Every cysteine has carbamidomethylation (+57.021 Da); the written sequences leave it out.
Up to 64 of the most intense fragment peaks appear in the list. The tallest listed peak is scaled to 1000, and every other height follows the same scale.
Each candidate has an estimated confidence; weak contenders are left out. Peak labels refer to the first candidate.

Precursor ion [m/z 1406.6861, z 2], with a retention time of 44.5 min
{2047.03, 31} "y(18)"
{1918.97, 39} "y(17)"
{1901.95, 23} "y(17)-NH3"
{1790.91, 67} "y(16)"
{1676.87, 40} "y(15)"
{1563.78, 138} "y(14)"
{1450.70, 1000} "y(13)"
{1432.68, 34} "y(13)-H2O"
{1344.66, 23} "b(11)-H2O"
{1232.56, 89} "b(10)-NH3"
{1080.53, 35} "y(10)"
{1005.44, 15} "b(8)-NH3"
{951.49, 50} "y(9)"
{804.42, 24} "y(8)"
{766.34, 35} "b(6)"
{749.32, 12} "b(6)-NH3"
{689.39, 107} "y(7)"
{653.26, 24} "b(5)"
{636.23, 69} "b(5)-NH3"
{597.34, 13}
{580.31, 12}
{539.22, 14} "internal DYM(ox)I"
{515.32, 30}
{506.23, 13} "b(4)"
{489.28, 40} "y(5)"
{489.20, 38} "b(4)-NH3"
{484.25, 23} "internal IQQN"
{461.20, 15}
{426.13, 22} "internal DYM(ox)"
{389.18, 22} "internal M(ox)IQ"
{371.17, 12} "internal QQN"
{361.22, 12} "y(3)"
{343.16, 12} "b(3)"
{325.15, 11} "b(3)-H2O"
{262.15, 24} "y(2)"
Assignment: QVDYM(ox)IQQNLIPCIEFDTVGAVSR
How sure: 99%
Elemental formula: C122H194N32O40S2
Calculated monoisotopic mass: 2811.3572 Da
Error: +0.2 ppm
Bond coverage: 16 of 23
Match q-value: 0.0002
Order not fixed by the main ion series: Q1-D3, P12-I14, T18-V19, G20-A21, S23-R24

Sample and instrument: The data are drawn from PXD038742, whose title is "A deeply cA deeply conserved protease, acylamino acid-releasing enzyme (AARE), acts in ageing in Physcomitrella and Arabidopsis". Sample details: organism: Physcomitrella patens. The digesting enzyme was trypsin. Tandem mass spectra were obtained on Q Exactive.